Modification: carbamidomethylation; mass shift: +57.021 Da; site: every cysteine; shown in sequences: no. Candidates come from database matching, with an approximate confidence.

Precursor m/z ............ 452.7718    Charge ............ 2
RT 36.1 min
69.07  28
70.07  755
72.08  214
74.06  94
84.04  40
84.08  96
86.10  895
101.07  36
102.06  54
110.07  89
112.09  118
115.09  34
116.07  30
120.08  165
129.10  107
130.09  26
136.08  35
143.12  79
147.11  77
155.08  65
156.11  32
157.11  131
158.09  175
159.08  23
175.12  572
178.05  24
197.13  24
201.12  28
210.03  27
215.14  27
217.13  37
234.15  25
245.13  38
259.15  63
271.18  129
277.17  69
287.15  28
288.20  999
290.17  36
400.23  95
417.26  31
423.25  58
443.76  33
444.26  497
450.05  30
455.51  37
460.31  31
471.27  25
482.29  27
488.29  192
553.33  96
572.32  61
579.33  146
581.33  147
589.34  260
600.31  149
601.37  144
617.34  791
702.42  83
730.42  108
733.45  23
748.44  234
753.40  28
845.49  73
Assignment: RFLAELR
Conf.: very high
Modified residues: none; Molecular formula: C41H69N13O10; Precursor error: +0.0 ppm; Intensity explained: 64%; Order not shown by the fragments: F2-L3
Ion assignments:
- Imm-E-H2O, 84.04
- Imm-L/I, 86.10
- Imm-E, 102.06
- Imm-R-NH3, 112.09
- Imm-F, 120.08
- y(1)-H2O, 157.11
- y(1)-NH3, 158.09
- y(1), 175.12
- y(2)-NH3, 271.18
- b(2)-NH3, 287.15
- y(2), 288.20
- b(3)-NH3, 400.23
- b(3), 417.26
- parent-H2O²⁺, 443.76
- parent-NH3²⁺, 444.26
- b(4)-NH3, 471.27
- b(4), 488.29
- a(5), 589.34
- b(5)-NH3, 600.31
- b(5), 617.34
- b(6), 730.42
- y(6), 748.44

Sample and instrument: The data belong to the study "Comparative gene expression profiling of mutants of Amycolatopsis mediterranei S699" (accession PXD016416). This one is from Amycolatopsis mediterranei S699. Conditions of this sample: material: cells. Cleaved with trypsin. Analysis was carried out on Q Exactive.